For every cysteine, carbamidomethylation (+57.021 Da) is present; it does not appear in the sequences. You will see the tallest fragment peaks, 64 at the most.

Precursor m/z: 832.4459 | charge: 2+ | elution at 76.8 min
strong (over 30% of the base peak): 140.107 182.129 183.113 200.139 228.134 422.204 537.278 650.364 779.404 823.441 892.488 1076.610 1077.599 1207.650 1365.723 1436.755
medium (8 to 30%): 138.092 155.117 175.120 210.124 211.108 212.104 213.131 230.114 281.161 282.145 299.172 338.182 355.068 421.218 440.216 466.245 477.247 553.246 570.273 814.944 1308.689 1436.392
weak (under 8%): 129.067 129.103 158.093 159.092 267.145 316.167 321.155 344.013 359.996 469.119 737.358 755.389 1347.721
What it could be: {"QVAGTMK(prop)LELAQYR": "90%"}
Modified residues: propionylation on K7
Monoisotopic mass: 1662.8763 Da
Mass error: +0.6 ppm
Share of listed intensity explained: 73%
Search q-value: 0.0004
From protein: ATP synthase F(1) complex subunit alpha, mitochondrial (Atp5f1a, Q03265)
Residues: 428-441
Taxon: Mus musculus
Order taken from the database: Q1-V2
Ion assignments: 129.07 [int(AG)]; 158.09 [y1-NH3]; 175.12 [y1]; 200.14 [a2]; 210.12 [b2-H2O]; 211.11 [b2-NH3]; 212.10 [int(AGT-H2O)]; 228.13 [b2]; 230.11 [int(AGT)]; 281.16 [b3-H2O]; 282.15 [b3-NH3]; 299.17 [b3]; 316.17 [int(MK(prop))]; 321.16 [y2-NH3]; 338.18 [y2]; 440.22 [b5-NH3]; 466.25 [y3]; 537.28 [y4]; 570.27 [b6-H2O]; 650.36 [y5]; 779.40 [y6]; 823.44 [prec-H2O(2+)]; 892.49 [y7]; 1076.61 [y8]; 1207.65 [y9]; 1308.69 [y10]; 1347.72 [y11-H2O]; 1365.72 [y11]; 1436.76 [y12]

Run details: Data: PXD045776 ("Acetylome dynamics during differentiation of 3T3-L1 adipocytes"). Origin (species): Mus musculus. Sample conditions: strain: 3T3-L1; material: differentiating adipocyte cells; extract: acetyl-lysine peptide immunoaffinity enrichment. Digestion protease: trypsin. Instrument used: Q Exactive HF.